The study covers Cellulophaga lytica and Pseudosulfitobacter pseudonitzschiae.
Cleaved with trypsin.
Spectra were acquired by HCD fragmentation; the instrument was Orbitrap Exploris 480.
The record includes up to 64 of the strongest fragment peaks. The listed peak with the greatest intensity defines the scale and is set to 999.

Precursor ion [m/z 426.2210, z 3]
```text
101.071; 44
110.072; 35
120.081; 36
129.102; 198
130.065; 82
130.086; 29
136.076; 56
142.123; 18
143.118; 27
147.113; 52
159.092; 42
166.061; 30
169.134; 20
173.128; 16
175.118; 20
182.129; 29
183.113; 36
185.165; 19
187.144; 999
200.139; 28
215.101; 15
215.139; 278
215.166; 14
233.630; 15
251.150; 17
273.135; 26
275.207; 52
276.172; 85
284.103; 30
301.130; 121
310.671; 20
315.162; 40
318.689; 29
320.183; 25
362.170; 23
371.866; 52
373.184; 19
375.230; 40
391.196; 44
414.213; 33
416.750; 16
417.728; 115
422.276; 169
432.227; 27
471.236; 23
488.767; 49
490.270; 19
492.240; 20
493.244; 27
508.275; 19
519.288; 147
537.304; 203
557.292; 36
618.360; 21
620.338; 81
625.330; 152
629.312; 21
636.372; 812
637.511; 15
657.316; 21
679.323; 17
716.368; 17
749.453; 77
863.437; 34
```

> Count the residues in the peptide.
Peptide length = 10 residues.

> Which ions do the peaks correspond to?
129.102: y1-H2O; 519.288: y4; 301.130: b2; 620.338: y5; 136.076: imm(Y); 371.866: y9+++; 147.113: y1; 488.767: y8++; 159.092: imm(W); 557.292: y9++; 110.072: imm(H); 863.437: y7; 414.213: b3; 130.086: y1-NH3; 432.227: y7++; 273.135: a2; 471.236: b4; 657.316: b5; 310.671: y5++

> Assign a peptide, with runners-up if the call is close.
1. YHLGWTSERK (confident, 99%)
Probable second peptide in the scan: TLVDFKK [z=2] - 215.139: b2; 275.207: y2; 422.276: y3; 537.304: y4; 636.372: y5; 749.453: y6